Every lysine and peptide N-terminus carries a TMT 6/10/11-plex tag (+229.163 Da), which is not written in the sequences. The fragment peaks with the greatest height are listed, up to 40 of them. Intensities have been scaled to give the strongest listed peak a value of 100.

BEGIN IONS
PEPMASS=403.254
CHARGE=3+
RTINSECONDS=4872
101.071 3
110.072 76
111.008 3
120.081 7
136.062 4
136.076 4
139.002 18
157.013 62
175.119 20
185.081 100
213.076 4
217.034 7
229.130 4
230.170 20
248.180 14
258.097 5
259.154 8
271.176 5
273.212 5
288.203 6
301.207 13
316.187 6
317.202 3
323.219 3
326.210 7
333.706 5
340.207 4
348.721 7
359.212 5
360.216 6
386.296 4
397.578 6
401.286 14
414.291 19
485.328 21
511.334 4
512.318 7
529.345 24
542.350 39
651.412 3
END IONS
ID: ALAGHQLIR
Reliability: 0.99
Chemical formula: C51[13C]4H95N16[15N]O13; Share of listed intensity explained: 51%; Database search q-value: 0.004; Protein match: DNA-dependent protein kinase catalytic subunit (PRKDC, P78527); Taxon: Homo sapiens; Neutral mass: 1206.740 Da; Specificity: one end was not made by the enzyme; Order taken from the database: none
Annotated peaks: 175.119 is y1 +R; 288.203 is y2 +I; 401.286 is y3 +L; 529.345 is y4 +Q; 333.706 is y5++ +H; 301.207 is b1 +A; 414.291 is b2 +L; 485.328 is b3 +A; 542.350 is b4 +G; 340.207 is b5++ +H; 271.176 is y2-NH3; 511.334 is y4-H2O; 512.318 is y4-NH3; 273.212 is a1; 386.296 is a2; 397.578 is precursor-NH3+++; 101.071 is Imm-Q; 110.072 is Imm-H; 230.170 is intact tag

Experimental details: organism=Homo sapiens. The study develops a quantitative immunopeptidomics platform that uses heavy isotope-coded peptide MHC standards and TMT multiplexing to measure MHC class I peptide repertoire changes. Melanoma cell lines were treated with the CDK4/6 inhibitor palbociclib (1 or 10 µM, 72 h) or DMSO, with three biological replicates per condition pooled into TMT 6-plex runs; interferon-gamma stimulation was also profiled. The sample: strain: IPC-298; material: cultured cells; extract: MHC class I immunoprecipitated peptides. Enzyme: trypsin. Acquired on Q Exactive HF with HCD.